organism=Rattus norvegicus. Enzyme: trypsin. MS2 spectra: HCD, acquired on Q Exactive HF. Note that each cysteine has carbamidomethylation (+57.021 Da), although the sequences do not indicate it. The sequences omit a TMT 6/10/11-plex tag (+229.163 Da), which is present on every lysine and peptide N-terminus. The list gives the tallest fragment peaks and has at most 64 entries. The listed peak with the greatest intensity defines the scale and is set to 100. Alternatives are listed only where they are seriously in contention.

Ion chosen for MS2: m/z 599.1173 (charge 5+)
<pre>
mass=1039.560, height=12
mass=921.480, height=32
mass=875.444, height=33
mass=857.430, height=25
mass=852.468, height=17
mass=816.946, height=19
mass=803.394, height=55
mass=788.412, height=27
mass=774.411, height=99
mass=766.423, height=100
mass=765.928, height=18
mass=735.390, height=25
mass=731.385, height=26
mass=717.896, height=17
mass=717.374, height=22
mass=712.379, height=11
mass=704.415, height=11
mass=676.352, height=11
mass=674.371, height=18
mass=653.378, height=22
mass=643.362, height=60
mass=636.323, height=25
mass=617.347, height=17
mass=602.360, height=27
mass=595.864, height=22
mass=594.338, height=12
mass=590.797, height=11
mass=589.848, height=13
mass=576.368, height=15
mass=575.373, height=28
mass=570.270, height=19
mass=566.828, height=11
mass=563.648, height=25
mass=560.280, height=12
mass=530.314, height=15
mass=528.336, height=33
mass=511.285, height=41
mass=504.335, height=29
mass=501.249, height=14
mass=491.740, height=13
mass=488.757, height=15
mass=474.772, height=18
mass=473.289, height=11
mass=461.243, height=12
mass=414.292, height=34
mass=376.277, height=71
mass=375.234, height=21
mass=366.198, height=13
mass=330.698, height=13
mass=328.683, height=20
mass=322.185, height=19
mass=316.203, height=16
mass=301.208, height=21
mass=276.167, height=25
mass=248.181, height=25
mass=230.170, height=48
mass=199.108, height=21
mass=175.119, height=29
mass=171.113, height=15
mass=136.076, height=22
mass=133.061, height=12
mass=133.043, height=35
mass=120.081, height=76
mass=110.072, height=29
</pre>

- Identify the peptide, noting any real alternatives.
  1) AINDCPTSSLATPEDKEQ[Deamidated]AQK: 98%

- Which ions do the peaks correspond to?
  - 133.04: immonium C(cam)
- 230.17: tag ion
- 301.21: b1
- 376.28: y1
- 414.29: b2
- 504.34: y2
- 511.29: y9+++
- 528.34: b3
- 575.37: y3
- 595.86: y6++
- 643.36: b4
- 653.38: y7++
- 704.42: y4
- 717.90: y8++
- 766.42: y9++
- 803.39: b5
- 816.95: y10++
- 852.47: y11++